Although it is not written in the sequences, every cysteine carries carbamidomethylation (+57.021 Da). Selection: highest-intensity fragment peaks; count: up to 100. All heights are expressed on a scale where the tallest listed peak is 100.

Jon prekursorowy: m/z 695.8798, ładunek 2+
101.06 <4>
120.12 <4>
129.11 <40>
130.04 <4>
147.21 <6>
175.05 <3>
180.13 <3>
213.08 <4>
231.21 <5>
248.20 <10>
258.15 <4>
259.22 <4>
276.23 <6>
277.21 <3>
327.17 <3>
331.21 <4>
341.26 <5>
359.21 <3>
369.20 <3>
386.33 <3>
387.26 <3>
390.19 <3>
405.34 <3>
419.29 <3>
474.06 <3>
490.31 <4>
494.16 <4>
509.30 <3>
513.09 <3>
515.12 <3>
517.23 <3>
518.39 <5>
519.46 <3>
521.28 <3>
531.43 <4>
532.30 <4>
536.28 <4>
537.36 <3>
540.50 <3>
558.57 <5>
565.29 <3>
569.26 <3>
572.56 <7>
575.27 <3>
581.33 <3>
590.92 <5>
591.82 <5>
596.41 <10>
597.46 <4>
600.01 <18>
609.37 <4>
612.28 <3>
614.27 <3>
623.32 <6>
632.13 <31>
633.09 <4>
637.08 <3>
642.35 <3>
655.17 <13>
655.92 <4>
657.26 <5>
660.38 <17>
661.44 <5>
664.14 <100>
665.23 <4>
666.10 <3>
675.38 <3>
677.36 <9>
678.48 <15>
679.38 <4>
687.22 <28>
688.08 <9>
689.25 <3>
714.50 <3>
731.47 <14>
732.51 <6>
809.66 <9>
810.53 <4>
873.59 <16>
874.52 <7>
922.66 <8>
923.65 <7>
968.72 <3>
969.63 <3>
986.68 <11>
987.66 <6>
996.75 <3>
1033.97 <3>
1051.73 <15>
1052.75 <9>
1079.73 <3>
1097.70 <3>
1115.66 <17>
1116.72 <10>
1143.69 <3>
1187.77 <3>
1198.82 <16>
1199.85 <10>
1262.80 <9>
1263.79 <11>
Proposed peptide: KFELGRPPAM[+15.9949]TK
Estimated confidence: high
Modifications: oxidation on M10
Monoisotopic mass: 1389.7439 Da
Precursor error: +0.9 ppm
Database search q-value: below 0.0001
From protein: 40S ribosomal protein S8 (RPS8, A0A125YN52)
Residues: 26-37
Protein's organism: Toxoplasma gondii
Order not fixed by the main ion series: G5-R6, P7-A9
Labelled peaks: imm. F 120.12 | y1-18 129.11 | y1 147.21 | y2-17 231.21 | y2 or a2 248.20 | b2-18 258.15 | b2 276.23 | b3-18 387.26 | b3 405.34 | b4 518.39 | y11^2 632.13 | y6-18 642.35 | y6 660.38 | y6 13C 661.44 | precursor-18^2 687.22 | b6-17 714.50 | b6 731.47 | b6 13C 732.51 | y8 873.59 | y8 13C 874.52 | y9-17 969.63 | y9 986.68 | y9 13C 987.66 | b9 996.75 | y10-18 1097.70 | y10 1115.66 | y10 13C 1116.72 | b10 1143.69 | y11 1262.80

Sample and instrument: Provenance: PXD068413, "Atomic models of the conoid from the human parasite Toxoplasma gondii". In terms of species, the sample is from Toxoplasma gondii. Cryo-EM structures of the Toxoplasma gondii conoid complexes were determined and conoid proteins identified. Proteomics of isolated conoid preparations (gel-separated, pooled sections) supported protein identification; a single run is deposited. The digesting enzyme was trypsin. Mass spectrometer: Orbitrap Eclipse. MS2 resolution: low (0.5 m/z tolerance).